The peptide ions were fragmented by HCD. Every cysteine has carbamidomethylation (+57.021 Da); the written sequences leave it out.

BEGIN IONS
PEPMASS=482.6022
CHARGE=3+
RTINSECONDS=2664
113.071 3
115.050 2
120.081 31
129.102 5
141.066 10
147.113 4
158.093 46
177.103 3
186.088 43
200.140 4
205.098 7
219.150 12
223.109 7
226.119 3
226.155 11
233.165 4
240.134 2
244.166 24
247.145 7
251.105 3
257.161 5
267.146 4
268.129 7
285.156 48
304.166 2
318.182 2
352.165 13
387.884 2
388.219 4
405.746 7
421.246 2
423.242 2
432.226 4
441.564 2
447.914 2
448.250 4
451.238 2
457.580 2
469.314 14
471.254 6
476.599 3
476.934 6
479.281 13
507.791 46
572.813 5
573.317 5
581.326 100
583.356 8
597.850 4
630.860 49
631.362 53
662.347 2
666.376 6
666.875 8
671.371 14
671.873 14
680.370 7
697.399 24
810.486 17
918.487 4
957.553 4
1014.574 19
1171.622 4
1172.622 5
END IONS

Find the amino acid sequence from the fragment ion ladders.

For precursor m/z 482.6022 and charge 3+: neutral mass 1444.785 Da.

y ions read from the C-terminal end; the starting point is water plus a proton (19.018):
y1 147.113: +128.095 = K
y2 244.166: +97.053 = P
y4 469.314: +225.148 = a gap consistent with K + P
y5 583.356: +114.042 = N
y6 697.399: +114.043 = N
y7 810.486: +113.087 = L/I
y8 957.553: +147.067 = F
y9 1014.574: +57.021 = G
From the last y ion to the whole peptide (MH+): 431.22 = a gap, left open

Reading the b ions from the N-terminus, with a proton (1.007) as the start:
b2 186.088: +185.081 = a gap consistent with A + N, or G + Q
b3 285.156: +99.068 = V
b4 432.226: +147.070 = F

These steps get as far as [185.081]VFGFLNN[225.148]PK, leaving the gaps open. L is written for L/I.

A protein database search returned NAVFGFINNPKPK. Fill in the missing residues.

Gap 185.081 -> NA (185.080)
Gap 225.148 -> PK (225.148)
The whole peptide comes to 1444.783 Da, against 1444.785 measured.

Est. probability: 0.99
Explained peaks: imm(F) at 120.081; y1-H2O at 129.102; y1 at 147.113; a2 at 158.093; internal FG-CO at 177.103; b2 at 186.088; internal FG at 205.098; internal VF-CO at 219.150; y2-H2O at 226.155; y2 at 244.166; internal VF at 247.145; a3 at 257.161; b3-H2O at 267.146; b3-NH3 at 268.129; b3 at 285.156; internal VFG at 304.166; internal AVF at 318.182; internal FGF at 352.165; y10(3+) at 387.884; y7(2+) at 405.746; b4 at 432.226; internal VFGF at 451.238; y4 at 469.314; parent-H2O(3+) at 476.599; y8(2+) at 479.281; y9(2+) at 507.791; y10-NH3(2+) at 572.813; y10-NH3(2+)+i at 573.317; y10(2+) at 581.326; y5 at 583.356; y11(2+) at 630.860; y11(2+)+i at 631.362; y12(2+) at 666.376; y12(2+)+i at 666.875; y6-NH3 at 680.370; y6 at 697.399; y7 at 810.486; y8 at 957.553; y9 at 1014.574